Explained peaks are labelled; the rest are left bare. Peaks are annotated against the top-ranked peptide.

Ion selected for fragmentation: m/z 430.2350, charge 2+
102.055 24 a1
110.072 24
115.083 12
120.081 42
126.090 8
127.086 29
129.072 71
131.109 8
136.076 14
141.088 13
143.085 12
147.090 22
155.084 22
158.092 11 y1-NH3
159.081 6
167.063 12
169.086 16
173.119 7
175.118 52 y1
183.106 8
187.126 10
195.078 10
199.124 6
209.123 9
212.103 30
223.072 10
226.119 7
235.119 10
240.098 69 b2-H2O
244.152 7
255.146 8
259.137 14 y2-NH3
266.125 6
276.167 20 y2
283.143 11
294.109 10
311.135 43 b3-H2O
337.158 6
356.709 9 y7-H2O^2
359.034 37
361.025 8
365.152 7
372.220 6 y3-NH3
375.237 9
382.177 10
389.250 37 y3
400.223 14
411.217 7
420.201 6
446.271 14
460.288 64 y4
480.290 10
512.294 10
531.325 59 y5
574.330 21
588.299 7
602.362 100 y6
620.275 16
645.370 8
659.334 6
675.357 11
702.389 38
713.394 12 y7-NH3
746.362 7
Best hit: EQAAALTR, 0.99
Chemical formula: C35H62N12O13 | Theoretical neutral mass: 858.4559 Da | Explained intensity: 42% | Backbone bonds with an ion: 6 of 7 | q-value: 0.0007 | Order not fixed by the main ion series: E1-Q2

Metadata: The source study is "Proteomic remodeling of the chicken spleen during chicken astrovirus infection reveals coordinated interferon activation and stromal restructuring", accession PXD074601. The biological material was derived from Gallus gallus. The study asks how chicken astrovirus infection, linked to white chick syndrome, changes the spleen proteome. Twenty-one-day-old specific-pathogen-free White Leghorn chickens were orally infected with the virus or given PBS, and spleens taken 4 days later were compared by label-free quantitative proteomics and integrated with earlier RNA-seq data. Sample conditions: strain: specific-pathogen-free White Leghorn; material: spleen; time: 4 days post-infection. Protein digestion was performed with trypsin. Run on Q Exactive.